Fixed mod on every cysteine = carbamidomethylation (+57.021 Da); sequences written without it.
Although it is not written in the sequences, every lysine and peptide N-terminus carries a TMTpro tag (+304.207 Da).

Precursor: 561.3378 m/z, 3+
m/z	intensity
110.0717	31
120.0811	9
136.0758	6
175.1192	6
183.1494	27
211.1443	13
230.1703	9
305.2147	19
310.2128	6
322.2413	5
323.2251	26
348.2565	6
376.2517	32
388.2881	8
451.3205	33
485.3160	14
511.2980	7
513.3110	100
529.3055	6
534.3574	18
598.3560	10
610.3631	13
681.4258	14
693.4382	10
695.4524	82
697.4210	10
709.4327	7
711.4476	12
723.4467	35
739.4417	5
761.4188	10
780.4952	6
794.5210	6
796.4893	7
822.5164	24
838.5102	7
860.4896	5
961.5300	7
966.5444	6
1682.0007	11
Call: AHPIVVFM[Dioxidation]K
Estimated probability: 90%
Formula: C66[13C]14H130N14[15N]4O18S
Calculated monoisotopic mass: 1680.9882 Da
Mass error: +2.0 ppm
Cleavages seen: 7 of 8
Organism: Python bivittatus
Identified fragments: 110.0717 = imm H, 120.0811 = imm F, 183.1494 = internal-PI-28, 211.1443 = internal-PI, 305.2147 = intact tag, 310.2128 = internal-PIV, 348.2565 = a1, 376.2517 = b1, 451.3205 = y1, 485.3160 = a2, 513.3110 = b2, 610.3631 = b3, 695.4524 = a4, 723.4467 = b4, 761.4188 = y3, 794.5210 = a5, 822.5164 = b5, 860.4896 = y4, 1682.0007 = parent

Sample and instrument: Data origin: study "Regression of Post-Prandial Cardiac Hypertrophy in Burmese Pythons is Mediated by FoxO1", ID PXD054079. The material is from Python bivittatus. Conditions of this sample: material: heart ventricle tissue; mixed: pooled feeding timepoints (TMT multiplex). The protease used was trypsin. Acquired on Q Exactive HF-X. Charge deconvolution was applied to those fragments whose charge was readable.